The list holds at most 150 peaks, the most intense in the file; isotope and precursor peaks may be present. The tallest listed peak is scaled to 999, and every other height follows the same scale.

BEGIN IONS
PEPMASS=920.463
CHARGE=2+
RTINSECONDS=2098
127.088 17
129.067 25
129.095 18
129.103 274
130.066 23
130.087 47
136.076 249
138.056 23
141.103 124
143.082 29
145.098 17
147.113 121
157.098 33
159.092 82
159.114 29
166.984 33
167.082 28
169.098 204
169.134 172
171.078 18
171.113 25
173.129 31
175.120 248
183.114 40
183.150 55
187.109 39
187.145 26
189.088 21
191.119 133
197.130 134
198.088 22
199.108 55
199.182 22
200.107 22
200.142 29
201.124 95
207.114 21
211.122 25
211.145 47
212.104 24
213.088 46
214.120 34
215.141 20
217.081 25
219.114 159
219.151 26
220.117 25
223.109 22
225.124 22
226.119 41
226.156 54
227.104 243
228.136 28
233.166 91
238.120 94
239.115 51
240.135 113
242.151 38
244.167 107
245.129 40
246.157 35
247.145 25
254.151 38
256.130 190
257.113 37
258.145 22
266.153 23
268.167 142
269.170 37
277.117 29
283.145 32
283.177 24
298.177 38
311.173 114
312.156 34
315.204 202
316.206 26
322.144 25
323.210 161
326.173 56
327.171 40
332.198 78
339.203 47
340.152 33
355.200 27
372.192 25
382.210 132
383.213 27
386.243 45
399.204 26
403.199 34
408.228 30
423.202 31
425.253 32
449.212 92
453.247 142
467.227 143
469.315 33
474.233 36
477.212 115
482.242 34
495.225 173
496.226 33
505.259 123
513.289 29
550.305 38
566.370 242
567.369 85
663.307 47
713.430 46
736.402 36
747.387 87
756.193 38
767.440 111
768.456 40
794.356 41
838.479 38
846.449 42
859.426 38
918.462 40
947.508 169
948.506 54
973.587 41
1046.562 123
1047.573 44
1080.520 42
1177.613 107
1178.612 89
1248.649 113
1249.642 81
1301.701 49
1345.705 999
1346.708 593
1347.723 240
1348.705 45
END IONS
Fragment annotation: y1 +R (175.120), y2 +A (246.157), y5 +MGA (505.259), y7 +LE (747.387), y8 +V (846.449), y9 +T (947.508), y10 +V (1046.562), y11 +M (1177.613), y12 +A (1248.649), y13 +P (1345.705), b2 +(fo)-LD (257.113), b4 +TH (495.225), b6 +PA (663.307), b7 +M (794.356), b3-H2O (340.152), b4-H2O (477.212), a4 (467.227), b4+i (496.226), y9+i (948.506), y10+i (1047.573), y11+i (1178.612), y12+i (1249.642), y13+i (1346.708)
Top candidate: (fo)-LDTHPAMVTVLEMGAAR, probability 0.85
Modified residues: formylation on the N-terminus
Explained intensity: 33%
Cleavages seen: 11 of 16
Organism: Homo sapiens
Measured neutral mass: 1838.911 Da

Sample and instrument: Sample species: Homo sapiens. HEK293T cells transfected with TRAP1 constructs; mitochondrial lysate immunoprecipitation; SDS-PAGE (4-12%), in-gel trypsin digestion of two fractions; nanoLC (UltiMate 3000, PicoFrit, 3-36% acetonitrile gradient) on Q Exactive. Sample conditions: strain: HEK293T; material: mitochondrial lysate pull-down; treatment: bait: TRAP1 wild type. Protease for the digest: trypsin. Which instrument and fragmentation? Q Exactive and HCD.